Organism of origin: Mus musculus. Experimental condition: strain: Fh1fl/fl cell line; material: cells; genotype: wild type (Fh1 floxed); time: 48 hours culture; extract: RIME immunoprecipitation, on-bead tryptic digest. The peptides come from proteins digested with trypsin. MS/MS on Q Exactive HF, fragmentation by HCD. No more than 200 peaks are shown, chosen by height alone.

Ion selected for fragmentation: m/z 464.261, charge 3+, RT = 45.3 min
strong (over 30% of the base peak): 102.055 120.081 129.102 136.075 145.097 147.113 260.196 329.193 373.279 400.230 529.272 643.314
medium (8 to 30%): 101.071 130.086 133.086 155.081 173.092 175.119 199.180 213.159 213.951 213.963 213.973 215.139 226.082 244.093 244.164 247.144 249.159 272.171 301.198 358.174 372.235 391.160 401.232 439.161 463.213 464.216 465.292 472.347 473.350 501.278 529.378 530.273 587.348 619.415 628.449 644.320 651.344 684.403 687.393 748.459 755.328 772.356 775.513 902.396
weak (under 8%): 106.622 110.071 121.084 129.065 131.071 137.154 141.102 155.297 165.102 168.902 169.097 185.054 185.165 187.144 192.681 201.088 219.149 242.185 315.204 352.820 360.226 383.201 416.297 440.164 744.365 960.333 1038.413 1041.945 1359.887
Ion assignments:
mz,ion
102.06,Imm-E
120.08,Imm-F
121.08,Imm-F iso1
129.10,y_1-18
130.09,y_1-17
145.10,TA-28 internal
147.11,y_1
155.08,TA-18 internal
165.10,b_3^2
173.09,TA internal
185.17,VL-28 internal
187.14,y_3^2
201.09,AE internal
213.16,VL internal
219.15,FV-28 internal
226.08,EN-18 internal
242.19,y_2-18
244.09,EN internal
247.14,FV internal
260.20,y_2
301.20,a_3
329.19,b_3
360.23,FVL internal
372.24,a_4
373.28,y_3
383.20,b_4-17
391.16,NEF internal
400.23,b_4
401.23,b_4 iso1
472.35,y_4
473.35,y_4 iso1
501.28,a_5
529.27,b_5
530.27,b_5 iso1
619.42,y_5
643.31,b_6
644.32,b_6 iso1
744.37,a_7
748.46,y_6
755.33,b_7-17
772.36,b_7
902.40,b_8-17
Hits:
  RTAAENEFVLLK (confidence 0.99)
Mods: none
Chemical formula: C62H103N17O19
Calculated monoisotopic mass: 1389.7616 Da
Matched intensity: 68%
Cleavages seen: 9 of 11
Observed mass: 1389.761 Da
Stretches of unproven order: R1-A3